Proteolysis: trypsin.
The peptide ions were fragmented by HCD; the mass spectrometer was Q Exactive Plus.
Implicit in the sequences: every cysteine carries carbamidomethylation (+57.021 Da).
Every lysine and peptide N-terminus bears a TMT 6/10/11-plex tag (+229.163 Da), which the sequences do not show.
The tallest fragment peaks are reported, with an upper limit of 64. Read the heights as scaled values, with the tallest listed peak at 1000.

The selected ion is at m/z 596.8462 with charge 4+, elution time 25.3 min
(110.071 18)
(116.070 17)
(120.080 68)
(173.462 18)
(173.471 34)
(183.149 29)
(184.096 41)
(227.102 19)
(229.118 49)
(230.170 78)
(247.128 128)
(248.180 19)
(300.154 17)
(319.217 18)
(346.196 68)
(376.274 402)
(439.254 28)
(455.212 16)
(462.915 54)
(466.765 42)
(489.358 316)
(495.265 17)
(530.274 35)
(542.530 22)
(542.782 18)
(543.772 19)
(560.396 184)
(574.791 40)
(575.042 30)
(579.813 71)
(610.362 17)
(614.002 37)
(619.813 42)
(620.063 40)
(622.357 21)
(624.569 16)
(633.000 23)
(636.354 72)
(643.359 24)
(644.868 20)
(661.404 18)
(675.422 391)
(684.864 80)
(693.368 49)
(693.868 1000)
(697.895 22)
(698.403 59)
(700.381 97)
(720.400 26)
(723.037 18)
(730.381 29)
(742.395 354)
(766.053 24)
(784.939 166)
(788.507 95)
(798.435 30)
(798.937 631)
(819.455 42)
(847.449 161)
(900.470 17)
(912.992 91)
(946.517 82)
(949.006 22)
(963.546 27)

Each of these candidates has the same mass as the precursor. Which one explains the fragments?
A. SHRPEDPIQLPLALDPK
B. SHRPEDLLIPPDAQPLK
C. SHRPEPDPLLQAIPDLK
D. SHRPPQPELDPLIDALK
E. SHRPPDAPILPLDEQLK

D fits best. Tally of matched b and y ions: 2 for A, 3 for B, 3 for C, 15 for D and 3 for E.

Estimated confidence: 0.99
Peak assignments: imm. H (110.071), int PE (227.102), int LD (229.118), cleaved tag (230.170), int IDA (300.154), y1 (376.274), int LDPL (439.254), int PELD (455.212), b10+++ (462.915), b6++ (466.765), y2 (489.358), b11+++ (495.265), y3 (560.396), b8++ (579.813), b3 (610.362), b9++ (636.354), y4 (675.422), b10-H2O++ (684.864), b10++ (693.868), b11++ (742.395), y5 (788.507), b12++ (798.937), b14++ (912.992)